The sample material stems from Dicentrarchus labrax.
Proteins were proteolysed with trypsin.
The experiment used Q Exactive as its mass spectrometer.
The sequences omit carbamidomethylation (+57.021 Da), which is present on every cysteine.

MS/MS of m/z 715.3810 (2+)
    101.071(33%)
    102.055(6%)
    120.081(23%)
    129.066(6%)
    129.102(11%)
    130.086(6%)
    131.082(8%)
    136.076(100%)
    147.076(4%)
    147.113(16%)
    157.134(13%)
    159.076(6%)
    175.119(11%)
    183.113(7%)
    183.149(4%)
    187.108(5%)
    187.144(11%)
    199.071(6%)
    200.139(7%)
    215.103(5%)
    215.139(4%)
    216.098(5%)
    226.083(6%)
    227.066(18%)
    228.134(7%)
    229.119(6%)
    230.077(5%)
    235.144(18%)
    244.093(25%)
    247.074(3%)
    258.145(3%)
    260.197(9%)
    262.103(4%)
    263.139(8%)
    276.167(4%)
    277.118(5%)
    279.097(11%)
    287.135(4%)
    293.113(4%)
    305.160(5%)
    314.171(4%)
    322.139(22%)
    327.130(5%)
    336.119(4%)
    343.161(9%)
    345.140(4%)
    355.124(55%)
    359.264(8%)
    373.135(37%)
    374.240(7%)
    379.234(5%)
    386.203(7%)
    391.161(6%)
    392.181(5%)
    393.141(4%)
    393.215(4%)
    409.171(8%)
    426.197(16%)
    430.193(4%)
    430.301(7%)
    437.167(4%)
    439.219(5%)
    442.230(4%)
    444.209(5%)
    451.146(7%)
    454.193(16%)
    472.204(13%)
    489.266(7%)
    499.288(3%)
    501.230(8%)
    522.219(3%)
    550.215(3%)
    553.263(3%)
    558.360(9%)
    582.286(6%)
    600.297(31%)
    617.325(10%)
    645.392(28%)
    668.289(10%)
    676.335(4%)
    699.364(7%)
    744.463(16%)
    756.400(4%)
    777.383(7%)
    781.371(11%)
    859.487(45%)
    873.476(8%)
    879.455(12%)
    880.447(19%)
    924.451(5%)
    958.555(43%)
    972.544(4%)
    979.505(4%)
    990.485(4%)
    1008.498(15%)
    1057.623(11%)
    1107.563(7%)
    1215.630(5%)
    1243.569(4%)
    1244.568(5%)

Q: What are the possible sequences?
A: EDQVVDVSGAAVLK (prob. 99%)

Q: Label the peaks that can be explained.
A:
* 101.071 = imm. Q
* 102.055 = a1
* 129.102 = y1-H2O
* 130.086 = y1-NH3
* 147.113 = y1
* 216.098 = int SGA
* 227.066 = b2-H2O
* 260.197 = y2
* 287.135 = int SGAA
* 314.171 = int VVD
* 343.161 = int DQV
* 345.140 = a3
* 355.124 = b3-H2O
* 359.264 = y3
* 373.135 = b3
* 430.301 = y4
* 442.230 = int DQVV
* 444.209 = a4
* 454.193 = b4-H2O
* 472.204 = b4
* 553.263 = b5-H2O
* 558.360 = y6
* 645.392 = y7
* 668.289 = b6-H2O
* 744.463 = y8
* 859.487 = y9
* 958.555 = y10
* 1057.623 = y11

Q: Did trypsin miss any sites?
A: Zero missed sites.